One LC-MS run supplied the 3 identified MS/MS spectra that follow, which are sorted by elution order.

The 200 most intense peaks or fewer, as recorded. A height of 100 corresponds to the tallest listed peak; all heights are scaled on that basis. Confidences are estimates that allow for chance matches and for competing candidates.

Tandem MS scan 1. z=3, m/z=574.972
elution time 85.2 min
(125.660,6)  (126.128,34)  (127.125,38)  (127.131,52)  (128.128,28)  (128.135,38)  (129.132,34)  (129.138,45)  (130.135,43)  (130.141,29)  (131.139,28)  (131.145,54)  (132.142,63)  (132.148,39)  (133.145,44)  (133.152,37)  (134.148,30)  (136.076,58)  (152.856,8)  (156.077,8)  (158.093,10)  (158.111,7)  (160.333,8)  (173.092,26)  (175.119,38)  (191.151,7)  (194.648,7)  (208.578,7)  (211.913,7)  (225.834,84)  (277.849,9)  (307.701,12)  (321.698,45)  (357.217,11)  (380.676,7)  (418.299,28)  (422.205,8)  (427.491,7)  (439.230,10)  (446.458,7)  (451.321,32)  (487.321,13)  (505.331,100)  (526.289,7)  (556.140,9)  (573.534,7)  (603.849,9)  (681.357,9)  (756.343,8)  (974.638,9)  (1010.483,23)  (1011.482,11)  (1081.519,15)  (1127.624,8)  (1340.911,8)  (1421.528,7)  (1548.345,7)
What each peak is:
175.119 y1
439.230 y3
681.357 y5
1010.483 y8
1081.519 y9
418.299 b1
505.331 b2
321.698 b3^2
357.217 b4^2
158.093 y1-NH3
422.205 y3-NH3
487.321 b2-H2O
136.076 imm Y
126.128 tag reporter
127.125 tag reporter
127.131 tag reporter
128.128 tag reporter
128.135 tag reporter
129.132 tag reporter
129.138 tag reporter
130.135 tag reporter
130.141 tag reporter
131.139 tag reporter
131.145 tag reporter
132.142 tag reporter
132.148 tag reporter
133.145 tag reporter
133.152 tag reporter
134.148 tag reporter
1011.482 y8+i
Suggested sequence: (tmtpro)-ISHAAEELETYR (99%)

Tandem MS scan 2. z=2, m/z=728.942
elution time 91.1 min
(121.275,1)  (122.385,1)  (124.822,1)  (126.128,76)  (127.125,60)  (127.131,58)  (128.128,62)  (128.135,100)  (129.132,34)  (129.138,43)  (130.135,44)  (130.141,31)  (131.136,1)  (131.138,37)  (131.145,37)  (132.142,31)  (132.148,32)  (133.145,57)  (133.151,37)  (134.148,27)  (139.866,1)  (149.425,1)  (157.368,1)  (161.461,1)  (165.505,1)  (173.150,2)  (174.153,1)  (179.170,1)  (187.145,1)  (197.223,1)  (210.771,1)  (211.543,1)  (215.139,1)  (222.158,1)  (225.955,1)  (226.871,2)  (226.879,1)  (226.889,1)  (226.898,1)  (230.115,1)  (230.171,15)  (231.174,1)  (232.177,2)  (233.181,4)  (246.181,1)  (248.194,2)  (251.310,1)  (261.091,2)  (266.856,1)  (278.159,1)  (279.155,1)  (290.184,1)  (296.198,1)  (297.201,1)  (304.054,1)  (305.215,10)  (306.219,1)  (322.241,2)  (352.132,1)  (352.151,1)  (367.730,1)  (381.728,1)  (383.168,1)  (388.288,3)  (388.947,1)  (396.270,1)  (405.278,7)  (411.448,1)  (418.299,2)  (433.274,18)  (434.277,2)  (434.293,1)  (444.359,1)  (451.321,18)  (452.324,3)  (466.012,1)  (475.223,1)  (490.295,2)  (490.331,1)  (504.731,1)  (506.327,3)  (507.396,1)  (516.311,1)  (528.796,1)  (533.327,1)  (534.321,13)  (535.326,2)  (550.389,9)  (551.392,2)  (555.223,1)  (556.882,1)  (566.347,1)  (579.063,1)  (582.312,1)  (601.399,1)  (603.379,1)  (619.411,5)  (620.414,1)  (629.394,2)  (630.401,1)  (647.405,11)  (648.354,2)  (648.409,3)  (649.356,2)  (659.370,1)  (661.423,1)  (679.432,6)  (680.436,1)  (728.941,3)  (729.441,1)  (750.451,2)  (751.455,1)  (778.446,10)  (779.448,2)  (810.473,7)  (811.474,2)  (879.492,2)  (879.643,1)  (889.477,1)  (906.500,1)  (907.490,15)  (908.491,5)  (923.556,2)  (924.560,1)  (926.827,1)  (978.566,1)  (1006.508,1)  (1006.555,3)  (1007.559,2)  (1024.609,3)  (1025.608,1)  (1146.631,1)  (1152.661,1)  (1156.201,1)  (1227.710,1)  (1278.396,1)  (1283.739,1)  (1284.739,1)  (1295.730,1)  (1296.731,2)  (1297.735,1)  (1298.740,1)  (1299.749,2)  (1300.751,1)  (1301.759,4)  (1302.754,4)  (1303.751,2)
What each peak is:
451.321 y1
550.389 y2
679.432 y3
810.473 y4
923.556 y5
1024.609 y6
433.274 b1
534.321 b2
647.405 b3
778.446 b4
907.490 b5
1006.555 b6
434.293 y1-NH3
661.423 y3-H2O
516.311 b2-H2O
629.394 b3-H2O
889.477 b5-H2O
405.278 a1
506.327 a2
619.411 a3
750.451 a4
879.492 a5
978.566 a6
728.941 prec^2
187.145 internal TL-CO
215.139 internal TL
261.091 internal ME
475.223 internal TLME
305.215 whole tag
126.128 tag reporter
127.125 tag reporter
127.131 tag reporter
128.128 tag reporter
128.135 tag reporter
129.132 tag reporter
129.138 tag reporter
130.135 tag reporter
130.141 tag reporter
131.136 tag reporter
131.138 tag reporter
131.145 tag reporter
132.142 tag reporter
132.148 tag reporter
133.145 tag reporter
133.151 tag reporter
134.148 tag reporter
306.219 whole tag+i
434.277 b1+i
452.324 y1+i
535.326 b2+i
551.392 y2+i
620.414 a3+i
630.401 b3-H2O+i
648.409 b3+i
680.436 y3+i
729.441 prec^2+i
751.455 a4+i
779.448 b4+i
811.474 y4+i
908.491 b5+i
924.560 y5+i
1007.559 b6+i
1025.608 y6+i
Suggested sequence: (tmtpro)-QTLMEVK(tmtpro) (98%)

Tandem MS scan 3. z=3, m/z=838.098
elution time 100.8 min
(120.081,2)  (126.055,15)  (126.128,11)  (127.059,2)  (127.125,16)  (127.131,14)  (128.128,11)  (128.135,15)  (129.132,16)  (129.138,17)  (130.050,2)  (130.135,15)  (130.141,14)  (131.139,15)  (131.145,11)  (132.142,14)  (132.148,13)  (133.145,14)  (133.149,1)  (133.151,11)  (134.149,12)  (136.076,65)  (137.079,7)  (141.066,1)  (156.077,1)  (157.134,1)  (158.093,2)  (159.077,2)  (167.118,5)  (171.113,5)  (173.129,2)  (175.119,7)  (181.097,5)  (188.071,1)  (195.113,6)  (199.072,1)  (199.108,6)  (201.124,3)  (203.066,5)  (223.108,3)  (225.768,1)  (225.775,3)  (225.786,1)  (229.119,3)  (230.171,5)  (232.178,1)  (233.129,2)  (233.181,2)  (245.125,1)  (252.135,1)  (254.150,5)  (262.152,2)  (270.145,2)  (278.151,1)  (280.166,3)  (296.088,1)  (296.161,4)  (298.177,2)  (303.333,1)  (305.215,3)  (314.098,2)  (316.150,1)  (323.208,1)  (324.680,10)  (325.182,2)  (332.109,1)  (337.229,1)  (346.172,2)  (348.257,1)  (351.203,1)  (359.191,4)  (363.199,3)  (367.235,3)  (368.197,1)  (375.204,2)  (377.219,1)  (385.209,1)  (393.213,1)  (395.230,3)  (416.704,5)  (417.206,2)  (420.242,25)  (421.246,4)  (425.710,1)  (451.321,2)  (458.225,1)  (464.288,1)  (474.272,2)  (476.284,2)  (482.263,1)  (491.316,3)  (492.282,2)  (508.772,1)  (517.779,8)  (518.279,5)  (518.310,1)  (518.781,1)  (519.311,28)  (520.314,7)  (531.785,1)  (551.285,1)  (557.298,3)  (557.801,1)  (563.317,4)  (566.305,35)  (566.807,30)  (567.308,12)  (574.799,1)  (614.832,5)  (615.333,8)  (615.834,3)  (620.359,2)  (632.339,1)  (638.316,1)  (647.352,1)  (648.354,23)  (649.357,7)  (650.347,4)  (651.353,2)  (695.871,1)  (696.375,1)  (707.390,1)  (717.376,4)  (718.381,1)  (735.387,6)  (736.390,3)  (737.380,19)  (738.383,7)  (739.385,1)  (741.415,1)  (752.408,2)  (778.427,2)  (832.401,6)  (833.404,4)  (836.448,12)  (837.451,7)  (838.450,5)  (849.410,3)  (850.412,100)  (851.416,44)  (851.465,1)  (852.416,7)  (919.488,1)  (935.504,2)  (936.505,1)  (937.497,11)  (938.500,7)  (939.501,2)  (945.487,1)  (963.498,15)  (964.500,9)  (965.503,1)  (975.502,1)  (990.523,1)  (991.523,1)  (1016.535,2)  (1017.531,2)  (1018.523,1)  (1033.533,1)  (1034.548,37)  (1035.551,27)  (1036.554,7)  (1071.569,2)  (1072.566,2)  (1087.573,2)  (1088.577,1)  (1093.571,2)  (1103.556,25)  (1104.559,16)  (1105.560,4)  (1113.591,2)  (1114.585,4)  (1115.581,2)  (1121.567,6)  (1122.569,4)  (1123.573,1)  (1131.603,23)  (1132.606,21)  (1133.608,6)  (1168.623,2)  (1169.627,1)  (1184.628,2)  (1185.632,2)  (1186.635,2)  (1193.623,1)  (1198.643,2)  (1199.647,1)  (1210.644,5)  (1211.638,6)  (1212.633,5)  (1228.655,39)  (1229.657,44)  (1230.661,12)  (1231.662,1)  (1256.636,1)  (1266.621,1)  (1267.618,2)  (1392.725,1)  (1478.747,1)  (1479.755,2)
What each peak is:
175.119 y1
262.152 y2
363.199 y3
476.284 y4
563.317 y5
650.347 y6
737.380 y7
836.448 y8
937.497 y9
517.779 y10^2
1131.603 y11
566.305 y11^2
1228.655 y12
614.832 y12^2
420.242 b1
519.311 b2
648.354 b3
735.387 b4
850.412 b5
963.498 b6
1121.567 b8
1478.747 b11
158.093 y1-NH3
245.125 y2-NH3
346.172 y3-NH3
632.339 y6-H2O
919.488 y9-H2O
508.772 y10-H2O^2
1113.591 y11-H2O
1114.585 y11-NH3
557.298 y11-H2O^2
1210.644 y12-H2O
1211.638 y12-NH3
717.376 b4-H2O
832.401 b5-H2O
945.487 b6-H2O
1103.556 b8-H2O
1266.621 b9-H2O
491.316 a2
620.359 a3
707.390 a4
935.504 a6
1093.571 a8
1256.636 prec^2
141.066 internal AS-H2O
159.077 internal AS
167.118 internal PP-CO
171.113 internal PT-CO
173.129 internal TV-CO
181.097 internal PT-H2O
195.113 internal PP
199.108 internal PT
201.124 internal TV
203.066 internal SD
229.119 internal VE
278.151 internal PPT-H2O
280.166 internal PTV-H2O
296.161 internal PPT
298.177 internal PTV
314.098 internal ESD-H2O
316.150 internal VES
332.109 internal ESD
385.209 internal PTVS
393.213 internal PPPT
395.230 internal PPTV
482.263 internal PPTVS
492.282 internal PPPTV
136.076 imm Y
305.215 whole tag
126.128 tag reporter
127.125 tag reporter
127.131 tag reporter
128.128 tag reporter
128.135 tag reporter
129.132 tag reporter
129.138 tag reporter
130.135 tag reporter
130.141 tag reporter
131.139 tag reporter
131.145 tag reporter
132.142 tag reporter
132.148 tag reporter
133.145 tag reporter
133.149 tag reporter
133.151 tag reporter
134.149 tag reporter
137.079 imm Y+i
421.246 b1+i
518.279 y10^2+i
518.781 y10^2+2i
520.314 b2+i
557.801 y11-H2O^2+i
566.807 y11^2+i
567.308 y11^2+2i
649.357 b3+i
651.353 y6+i
718.381 b4-H2O+i
736.390 b4+i
738.383 y7+i
739.385 y7+2i
833.404 b5-H2O+i
837.451 y8+i
838.450 y8+2i
851.416 b5+i
852.416 b5+2i
936.505 a6+i
938.500 y9+i
939.501 y9+2i
964.500 b6+i
965.503 b6+2i
1104.559 b8-H2O+i
1105.560 b8-H2O+2i
1115.581 y11-NH3+i
1122.569 b8+i
1123.573 b8+2i
1132.606 y11+i
1133.608 y11+2i
1212.633 y12-NH3+i
1229.657 y12+i
1230.661 y12+2i
1231.662 y12+3i
1267.618 b9-H2O+i
Suggested sequence: (tmtpro)-DVESDLASYPPPTVSSSLTSR (99%)

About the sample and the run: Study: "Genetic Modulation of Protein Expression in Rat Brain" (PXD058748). Organism: Rattus norvegicus. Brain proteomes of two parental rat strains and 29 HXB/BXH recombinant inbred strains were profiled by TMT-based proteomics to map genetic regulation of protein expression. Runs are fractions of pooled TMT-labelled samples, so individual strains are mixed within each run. Sample details: material: whole brain. Enzymatic digestion was performed using trypsin. Note that the data were acquired on Orbitrap Fusion with HCD fragmentation.